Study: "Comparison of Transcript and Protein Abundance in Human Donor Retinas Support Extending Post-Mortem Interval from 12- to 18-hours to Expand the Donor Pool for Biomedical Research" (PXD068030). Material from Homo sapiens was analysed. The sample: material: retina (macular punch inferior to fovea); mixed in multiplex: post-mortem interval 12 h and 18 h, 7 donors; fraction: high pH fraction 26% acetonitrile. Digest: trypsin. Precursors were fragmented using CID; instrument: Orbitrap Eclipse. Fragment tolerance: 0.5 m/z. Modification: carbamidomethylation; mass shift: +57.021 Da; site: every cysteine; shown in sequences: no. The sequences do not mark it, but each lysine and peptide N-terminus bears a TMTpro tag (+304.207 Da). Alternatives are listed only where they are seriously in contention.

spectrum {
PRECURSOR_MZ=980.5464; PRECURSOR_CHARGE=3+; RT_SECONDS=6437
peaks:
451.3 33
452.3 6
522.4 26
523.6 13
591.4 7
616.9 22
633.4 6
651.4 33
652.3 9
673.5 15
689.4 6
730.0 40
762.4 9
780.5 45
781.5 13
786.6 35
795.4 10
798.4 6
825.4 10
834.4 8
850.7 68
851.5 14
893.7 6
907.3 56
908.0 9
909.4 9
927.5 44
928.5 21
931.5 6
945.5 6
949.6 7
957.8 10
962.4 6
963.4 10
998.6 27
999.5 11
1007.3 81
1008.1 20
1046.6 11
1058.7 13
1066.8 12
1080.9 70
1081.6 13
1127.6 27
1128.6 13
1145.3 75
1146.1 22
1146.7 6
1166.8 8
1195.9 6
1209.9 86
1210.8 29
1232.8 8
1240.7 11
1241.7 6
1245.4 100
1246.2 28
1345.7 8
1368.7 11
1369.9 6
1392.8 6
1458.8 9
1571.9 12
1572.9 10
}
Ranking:
1. LRDLEDADLLIQLEAFEEAK - near certain
Modifications: only the fixed ones; Elemental formula: C119[13C]14H217N27[15N]4O42; Precursor error: +0.9 ppm; Share of listed intensity explained: 79%; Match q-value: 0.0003; Protein's organism: Homo sapiens; Observed mass: 2938.617 Da
What each peak is: y1 at 451.3 | y1 isotope at 452.3 | y2 at 522.4 | b8++ at 616.9 | y3-H2O at 633.4 | y3 at 651.4 | y3 isotope at 652.3 | b9++ at 673.5 | b3 at 689.4 | b10++ at 730.0 | y4-H2O at 762.4 | y4 at 780.5 | y4 isotope at 781.5 | b11++ at 786.6 | y11++ at 798.4 | b12++ at 850.7 | b13++ at 907.3 | y5 at 927.5 | y5 isotope at 928.5 | b5 at 931.5 | y6 at 998.6 | y6 isotope at 999.5 | b15++ at 1007.3 | b6 at 1046.6 | b16++ at 1080.9 | y7 at 1127.6 | y7 isotope at 1128.6 | b17++ at 1145.3 | b18++ at 1209.9 | b8 at 1232.8 | y8 at 1240.7 | y8 isotope at 1241.7 | b19++ at 1245.4 | b9 at 1345.7 | y9 at 1368.7 | y9 isotope at 1369.9 | b10 at 1458.8 | b11 at 1571.9 | b11 isotope at 1572.9